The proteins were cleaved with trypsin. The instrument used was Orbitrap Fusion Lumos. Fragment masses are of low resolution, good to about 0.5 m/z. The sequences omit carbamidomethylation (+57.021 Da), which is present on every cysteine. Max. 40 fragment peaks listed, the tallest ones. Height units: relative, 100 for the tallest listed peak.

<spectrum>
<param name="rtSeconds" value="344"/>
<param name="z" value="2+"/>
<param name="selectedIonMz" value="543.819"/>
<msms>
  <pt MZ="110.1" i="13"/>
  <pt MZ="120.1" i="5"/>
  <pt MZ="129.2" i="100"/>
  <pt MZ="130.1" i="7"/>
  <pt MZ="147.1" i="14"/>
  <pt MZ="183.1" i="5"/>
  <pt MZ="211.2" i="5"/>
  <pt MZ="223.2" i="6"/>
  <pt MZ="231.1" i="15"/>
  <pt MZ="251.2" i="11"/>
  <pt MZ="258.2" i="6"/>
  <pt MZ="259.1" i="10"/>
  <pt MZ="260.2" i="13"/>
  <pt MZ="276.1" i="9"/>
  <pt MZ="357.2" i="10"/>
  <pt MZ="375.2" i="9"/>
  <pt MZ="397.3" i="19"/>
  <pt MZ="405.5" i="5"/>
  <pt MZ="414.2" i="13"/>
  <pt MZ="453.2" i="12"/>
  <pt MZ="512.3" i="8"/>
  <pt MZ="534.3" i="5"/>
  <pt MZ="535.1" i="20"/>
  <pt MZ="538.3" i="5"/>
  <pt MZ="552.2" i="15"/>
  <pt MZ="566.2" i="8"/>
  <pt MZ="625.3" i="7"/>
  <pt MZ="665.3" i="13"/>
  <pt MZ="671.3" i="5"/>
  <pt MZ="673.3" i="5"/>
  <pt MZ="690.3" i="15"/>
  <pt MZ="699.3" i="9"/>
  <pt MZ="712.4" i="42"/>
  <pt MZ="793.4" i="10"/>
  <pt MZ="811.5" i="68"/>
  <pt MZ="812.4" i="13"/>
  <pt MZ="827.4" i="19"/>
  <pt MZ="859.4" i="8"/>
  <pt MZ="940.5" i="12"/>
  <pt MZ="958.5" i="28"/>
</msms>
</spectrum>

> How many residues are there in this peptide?
The peptide has 9 residues.

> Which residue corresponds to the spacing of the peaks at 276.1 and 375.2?
With a residue mass of 99.1, valine (V) matches the gap of 99.1.

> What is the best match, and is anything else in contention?
KFVSLDHIK (prob. 99%)

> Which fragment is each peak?
110.1 H immonium | 120.1 F immonium | 129.2 y_1-H2O | 147.1 y_1 | 258.2 b_2-H2O | 259.1 b_2-NH3 | 260.2 y_2 | 276.1 b_2 | 357.2 b_3-H2O | 375.2 b_3 | 397.3 y_3 | 414.2 b_7 2+ | 512.3 y_4 | 535.1 precursor-H2O 2+ | 625.3 y_5 | 673.3 b_6-NH3 | 690.3 b_6 | 712.4 y_6 | 793.4 y_7-H2O | 811.5 y_7 | 812.4 y_7 13C | 827.4 b_7 | 940.5 b_8 | 958.5 y_8